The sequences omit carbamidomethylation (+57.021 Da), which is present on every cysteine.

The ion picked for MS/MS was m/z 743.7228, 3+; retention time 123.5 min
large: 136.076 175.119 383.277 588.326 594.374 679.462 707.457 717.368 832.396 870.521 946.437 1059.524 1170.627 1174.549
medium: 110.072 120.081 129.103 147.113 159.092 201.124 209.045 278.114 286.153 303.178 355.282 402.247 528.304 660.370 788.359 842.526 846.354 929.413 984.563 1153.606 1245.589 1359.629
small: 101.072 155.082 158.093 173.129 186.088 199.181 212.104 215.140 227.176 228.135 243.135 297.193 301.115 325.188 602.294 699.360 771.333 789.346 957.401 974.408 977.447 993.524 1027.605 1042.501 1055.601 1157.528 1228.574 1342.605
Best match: RIIPGGIYNADLNDEWVQR, probability 99%
Chemical formula: C99H153N29O30; Precursor error: +5.7 ppm; Explained intensity: 84%; Bond coverage: 14 of 18; Protein match: Cystatin-SN (CST1, P01037); Protein positions: 28-46; Taxon: Homo sapiens; Measured neutral mass: 2228.147 Da; Residues whose order the peaks leave open: R1-I3, P4-G6
Identified fragments: imm Q = 101.07; imm Y = 136.08; PG internal = 155.08; y1-NH3 = 158.09; imm W = 159.09; y1 = 175.12; NA internal = 186.09; II-CO internal = 199.18; PGG internal = 212.10; II internal = 227.18; LN internal = 228.14; YN internal = 278.11; y2-NH3 = 286.15; NAD internal = 301.12; y2 = 303.18; IPGG internal = 325.19; a3 = 355.28; b3 = 383.28; y3 = 402.25; b10++ = 528.30; y4 = 588.33; b6 = 594.37; PGGIYN internal = 602.29; a7 = 679.46; y5-H2O = 699.36; b7 = 707.46; y5 = 717.37; y6 = 832.40; a8 = 842.53; b8 = 870.52; y7-NH3 = 929.41; y7 = 946.44; b9 = 984.56; a10 = 1027.61; y8-NH3 = 1042.50; b10 = 1055.60; y8 = 1059.52; b11-NH3 = 1153.61; y9-NH3 = 1157.53; b11 = 1170.63; y9 = 1174.55; y10 = 1245.59; y11-NH3 = 1342.61; y11 = 1359.63

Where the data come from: Sample source (organism): Homo sapiens. Recorded for this sample: material: stimulated saliva; extract: LysC and trypsin digest; method: nano-LC C18 reversed phase, Q Exactive HF, top12 DDA HCD. Fragmented by HCD.